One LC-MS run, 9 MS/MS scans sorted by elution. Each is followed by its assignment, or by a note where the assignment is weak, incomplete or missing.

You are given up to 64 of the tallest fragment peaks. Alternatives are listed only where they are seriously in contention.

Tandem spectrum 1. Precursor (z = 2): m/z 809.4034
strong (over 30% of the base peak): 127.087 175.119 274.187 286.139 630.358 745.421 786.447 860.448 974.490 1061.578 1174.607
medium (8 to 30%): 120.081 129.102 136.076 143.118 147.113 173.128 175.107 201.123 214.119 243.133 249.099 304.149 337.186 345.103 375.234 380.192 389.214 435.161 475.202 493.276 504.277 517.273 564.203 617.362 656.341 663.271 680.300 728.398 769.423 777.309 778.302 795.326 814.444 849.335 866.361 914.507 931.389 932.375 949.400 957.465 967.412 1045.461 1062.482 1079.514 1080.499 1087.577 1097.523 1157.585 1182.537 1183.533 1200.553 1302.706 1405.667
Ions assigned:
m/z 175.119: y1
m/z 274.187: y2
m/z 389.214: y3
m/z 517.273: y4
m/z 630.358: y5
m/z 786.447: y7
m/z 914.507: y8
m/z 1061.578: y9
m/z 214.119: b3
m/z 769.423: y7-NH3
m/z 120.081: Imm-F
Best hit: GGVNDNFQGVLQN(+0.98)VR [near certain]
Precursor error: +1.0 ppm | Matched intensity: 21% | Taxon: Homo sapiens | Order not shown by the fragments: G1-V3, N4-N6, G9-V10

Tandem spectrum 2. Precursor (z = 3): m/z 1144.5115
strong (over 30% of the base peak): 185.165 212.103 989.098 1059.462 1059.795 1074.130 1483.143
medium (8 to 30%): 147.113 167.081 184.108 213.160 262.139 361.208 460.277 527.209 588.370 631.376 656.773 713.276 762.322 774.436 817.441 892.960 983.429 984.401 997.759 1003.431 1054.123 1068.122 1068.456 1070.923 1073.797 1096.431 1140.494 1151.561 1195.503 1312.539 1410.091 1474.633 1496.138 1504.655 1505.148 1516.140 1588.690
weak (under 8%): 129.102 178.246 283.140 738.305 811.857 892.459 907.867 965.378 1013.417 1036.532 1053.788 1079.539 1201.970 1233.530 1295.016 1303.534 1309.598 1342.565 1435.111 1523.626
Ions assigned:
m/z 147.113: y1
m/z 262.139: y2
m/z 361.208: y3
m/z 460.277: y4
m/z 588.370: y5
m/z 774.436: y7
m/z 1036.532: y9
m/z 1151.561: y10
m/z 1483.143: y27 2+
m/z 1588.690: y29 2+
m/z 1059.462: y29 3+
m/z 1474.633: y27-NH3 2+
m/z 129.102: a1
m/z 1059.795: y29 3+ iso1
Best hit: (+43.01)-LVPNPGQEDADRDGVGDVC(+57.02)QDDFDADKVVDK [long shot]; alternatively LVPNPGQEDADRDGVGDVC(+57.02)QDDFDADK(+43.01)VVDK [long shot]

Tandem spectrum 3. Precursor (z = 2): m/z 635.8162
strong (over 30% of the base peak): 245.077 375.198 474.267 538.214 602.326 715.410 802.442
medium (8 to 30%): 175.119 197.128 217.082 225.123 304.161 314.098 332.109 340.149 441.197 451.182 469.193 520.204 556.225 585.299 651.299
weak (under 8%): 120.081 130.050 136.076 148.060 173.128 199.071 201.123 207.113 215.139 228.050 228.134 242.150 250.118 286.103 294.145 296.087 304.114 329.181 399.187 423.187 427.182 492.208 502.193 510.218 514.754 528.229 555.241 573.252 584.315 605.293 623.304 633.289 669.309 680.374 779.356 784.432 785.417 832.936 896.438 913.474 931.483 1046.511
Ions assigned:
m/z 175.119: y1
m/z 304.161: y2
m/z 375.198: y3
m/z 474.267: y4
m/z 602.326: y5
m/z 715.410: y6
m/z 802.442: y7
m/z 931.483: y8
m/z 1046.511: y9
m/z 225.123: b2
m/z 340.149: b3
m/z 469.193: b4
m/z 556.225: b5
m/z 669.309: b6
m/z 896.438: b8
m/z 584.315: y5-H2O
m/z 585.299: y5-NH3
m/z 784.432: y7-H2O
m/z 785.417: y7-NH3
m/z 913.474: y8-H2O
m/z 514.754: y9-H2O 2+
m/z 207.113: b2-H2O
m/z 451.182: b4-H2O
m/z 538.214: b5-H2O
m/z 651.299: b6-H2O
m/z 779.356: b7-H2O
m/z 197.128: a2
m/z 441.197: a4
m/z 528.229: a5
m/z 173.128: internal SL-CO
m/z 199.071: internal ES-H2O
m/z 201.123: internal SL
m/z 217.082: internal ES
m/z 228.134: internal QV
m/z 242.150: internal LQ
m/z 245.077: internal DE
m/z 314.098: internal DES-H2O
m/z 329.181: internal SLQ
m/z 332.109: internal DES
Best hit: E(-18.01)LDESLQVAER [likely]

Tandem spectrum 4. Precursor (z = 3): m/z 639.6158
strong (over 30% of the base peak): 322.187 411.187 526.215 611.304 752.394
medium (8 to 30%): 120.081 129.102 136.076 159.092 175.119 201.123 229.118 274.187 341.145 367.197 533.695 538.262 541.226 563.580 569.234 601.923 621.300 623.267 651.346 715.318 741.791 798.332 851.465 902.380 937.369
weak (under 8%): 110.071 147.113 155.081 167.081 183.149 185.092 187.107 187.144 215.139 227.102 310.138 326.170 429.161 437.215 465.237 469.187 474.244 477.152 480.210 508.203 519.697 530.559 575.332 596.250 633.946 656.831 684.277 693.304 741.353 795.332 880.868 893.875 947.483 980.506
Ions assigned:
m/z 175.119: y1
m/z 322.187: y2
m/z 437.215: y3
m/z 538.262: y4
m/z 651.346: y5
m/z 752.394: y6
m/z 851.465: y7
m/z 980.506: y8
m/z 715.318: y12 2+
m/z 795.332: y13 2+
m/z 530.559: y13 3+
m/z 563.580: y14 3+
m/z 902.380: y15 2+
m/z 601.923: y15 3+
m/z 229.118: b2
m/z 893.875: y15-NH3 2+
m/z 201.123: a2
m/z 633.946: precursor-NH3 3+
m/z 120.081: Imm-F
Best hit: IDVC(+57.02)PENAEVTLTDFR with a calcium ion in place of two protons (+37.947 Da) (unlocalised) [very likely]

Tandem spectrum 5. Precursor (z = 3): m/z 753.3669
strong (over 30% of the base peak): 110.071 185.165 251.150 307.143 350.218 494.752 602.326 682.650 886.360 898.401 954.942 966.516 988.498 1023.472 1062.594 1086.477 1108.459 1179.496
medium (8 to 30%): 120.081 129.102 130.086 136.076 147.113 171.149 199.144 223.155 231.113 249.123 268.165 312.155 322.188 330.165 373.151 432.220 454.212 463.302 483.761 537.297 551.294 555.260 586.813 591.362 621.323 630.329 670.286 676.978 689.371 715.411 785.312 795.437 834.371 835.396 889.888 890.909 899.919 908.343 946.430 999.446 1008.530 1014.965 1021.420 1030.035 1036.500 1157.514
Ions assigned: nothing assigned
Best hit: unidentified

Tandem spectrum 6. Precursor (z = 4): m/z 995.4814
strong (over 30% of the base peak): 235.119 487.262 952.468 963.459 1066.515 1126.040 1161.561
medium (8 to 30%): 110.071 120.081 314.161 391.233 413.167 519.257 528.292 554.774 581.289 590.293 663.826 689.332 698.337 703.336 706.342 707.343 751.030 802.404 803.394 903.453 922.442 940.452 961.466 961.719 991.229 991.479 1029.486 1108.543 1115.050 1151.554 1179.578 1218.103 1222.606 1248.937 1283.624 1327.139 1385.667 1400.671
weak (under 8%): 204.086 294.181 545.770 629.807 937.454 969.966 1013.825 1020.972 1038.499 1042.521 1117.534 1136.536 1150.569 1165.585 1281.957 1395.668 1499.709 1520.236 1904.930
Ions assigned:
m/z 487.262: y4
m/z 703.336: y6
m/z 802.404: y7
m/z 903.453: y8
m/z 1066.515: y9
m/z 1165.585: y10
m/z 1222.606: y11
m/z 1385.667: y12
m/z 1499.709: y13
m/z 952.468: y17 2+
m/z 1020.972: y18 2+
m/z 1126.040: y20 2+
m/z 751.030: y20 3+
m/z 1161.561: y21 2+
m/z 1218.103: y22 2+
m/z 1283.624: y23 2+
m/z 1327.139: y24 2+
m/z 1400.671: y25 2+
m/z 1520.236: y28 2+
m/z 1013.825: y28 3+
m/z 1248.937: y35 3+
m/z 235.119: b2
m/z 528.292: b5
m/z 940.452: b9
m/z 519.257: b10 2+
m/z 1108.543: b11
m/z 554.774: b11 2+
m/z 1179.578: b12
m/z 590.293: b12 2+
m/z 663.826: b13 2+
m/z 707.343: b14 2+
m/z 1038.499: b20 2+
m/z 1117.534: y20-NH3 2+
m/z 314.161: b3-H2O
m/z 922.442: b9-H2O
m/z 545.770: b11-H2O 2+
m/z 581.289: b12-H2O 2+
m/z 1395.668: b14-H2O
m/z 698.337: b14-H2O 2+
m/z 1029.486: b20-H2O 2+
m/z 991.229: precursor-NH3 4+
m/z 294.181: internal PPV
m/z 391.233: internal PPPV
m/z 413.167: internal PAED
m/z 110.071: Imm-H
m/z 120.081: Imm-F
m/z 991.479: precursor-NH3 4+ iso1
Best hit: HPPPVPAEDPAAFSMLAPLDPLGHNYGVYTVTDQSPR and a sodium ion in place of a proton (+21.982 Da), position not fixed by the fragments [very likely]
Taxon: Homo sapiens

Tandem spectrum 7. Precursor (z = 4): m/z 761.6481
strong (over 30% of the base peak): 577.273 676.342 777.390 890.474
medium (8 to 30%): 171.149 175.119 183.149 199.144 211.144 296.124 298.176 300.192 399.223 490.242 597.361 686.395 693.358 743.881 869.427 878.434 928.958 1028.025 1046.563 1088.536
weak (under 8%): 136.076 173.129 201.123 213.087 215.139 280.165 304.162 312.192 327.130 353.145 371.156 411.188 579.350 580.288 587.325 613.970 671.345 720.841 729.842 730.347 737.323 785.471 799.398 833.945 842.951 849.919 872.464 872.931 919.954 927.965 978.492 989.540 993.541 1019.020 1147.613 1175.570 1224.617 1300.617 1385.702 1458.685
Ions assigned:
m/z 175.119: y1
m/z 304.162: y2
m/z 490.242: y3
m/z 577.273: y4
m/z 676.342: y5
m/z 777.390: y6
m/z 890.474: y7
m/z 989.540: y8
m/z 1046.563: y9
m/z 1147.613: y10
m/z 1019.020: y18 2+
m/z 199.144: b2
m/z 300.192: b3
m/z 597.361: b6
m/z 842.951: b16 2+
m/z 1028.025: b20 2+
m/z 872.464: y7-H2O
m/z 671.345: y12-H2O 2+
m/z 579.350: b6-H2O
m/z 833.945: b16-H2O 2+
m/z 171.149: a2
m/z 173.129: internal VT-CO
m/z 183.149: internal PL-CO
m/z 201.123: internal VT
m/z 211.144: internal PL
m/z 213.087: internal PD
m/z 215.139: internal LT
m/z 280.165: internal VTP-H2O
m/z 298.176: internal VTP
m/z 312.192: internal TPL
m/z 327.130: internal NPD
m/z 371.156: internal PDTG
m/z 399.223: internal TPLS
m/z 411.188: internal PPTN(+0.98)
Best hit: VVTPLSPPTN(+0.98)LHLEANPDTGVLTVSWER [likely]; alternatively VVTPLSPPTNLHLEAN(+0.98)PDTGVLTVSWER [long shot]
Taxon: Homo sapiens

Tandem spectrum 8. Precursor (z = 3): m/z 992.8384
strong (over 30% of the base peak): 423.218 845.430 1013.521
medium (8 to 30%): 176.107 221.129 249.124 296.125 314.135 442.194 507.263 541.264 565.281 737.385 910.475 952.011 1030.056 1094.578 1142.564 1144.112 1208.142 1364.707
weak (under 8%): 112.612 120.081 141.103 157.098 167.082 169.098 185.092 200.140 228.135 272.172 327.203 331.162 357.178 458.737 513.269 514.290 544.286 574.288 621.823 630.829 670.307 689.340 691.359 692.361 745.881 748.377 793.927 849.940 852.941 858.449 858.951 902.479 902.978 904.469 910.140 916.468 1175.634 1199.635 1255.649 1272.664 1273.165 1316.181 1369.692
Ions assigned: nothing assigned
Best hit: no reliable match

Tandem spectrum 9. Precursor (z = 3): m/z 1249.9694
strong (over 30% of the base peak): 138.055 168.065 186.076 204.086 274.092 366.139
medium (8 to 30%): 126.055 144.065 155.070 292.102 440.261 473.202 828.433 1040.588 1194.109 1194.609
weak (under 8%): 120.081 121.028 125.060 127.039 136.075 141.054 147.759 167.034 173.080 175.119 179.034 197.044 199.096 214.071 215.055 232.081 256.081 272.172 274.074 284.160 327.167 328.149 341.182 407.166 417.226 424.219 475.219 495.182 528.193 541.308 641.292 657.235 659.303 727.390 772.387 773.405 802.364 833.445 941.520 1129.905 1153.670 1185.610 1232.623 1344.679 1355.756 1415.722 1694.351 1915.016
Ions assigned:
m/z 175.119: y1
m/z 272.172: y2
m/z 440.261: y4
m/z 541.308: y5
m/z 727.390: y6
m/z 828.433: y7
m/z 941.520: y8
m/z 1040.588: y9
m/z 1153.670: y10
m/z 1355.756: y12
m/z 1915.016: y17
m/z 1194.109: y21 2+
m/z 120.081: Imm-F
m/z 136.075: Imm-Y
m/z 1194.609: y21 2+ iso1
Best hit: ATGVFTTLQ(+0.98)PGSSIPPYN(+0.98)TEVTETTIVITWTPAPR [likely]

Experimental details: Source species: Homo sapiens. Spatial proteomics of human lumbar intervertebral discs from a young and an aged cadaver, sampling 11 locations (outer and inner annulus fibrosus, nucleus pulposus and transition zone) across three disc levels to build a reference proteome and describe age-related changes. Sample details: material: intervertebral disc; extract: 4M guanidine hydrochloride extract, tryptic peptides; fraction: high pH reversed-phase fraction 2. The peptides come from proteins digested with trypsin. The spectra come from Orbitrap Fusion Lumos, and fragmentation was by HCD.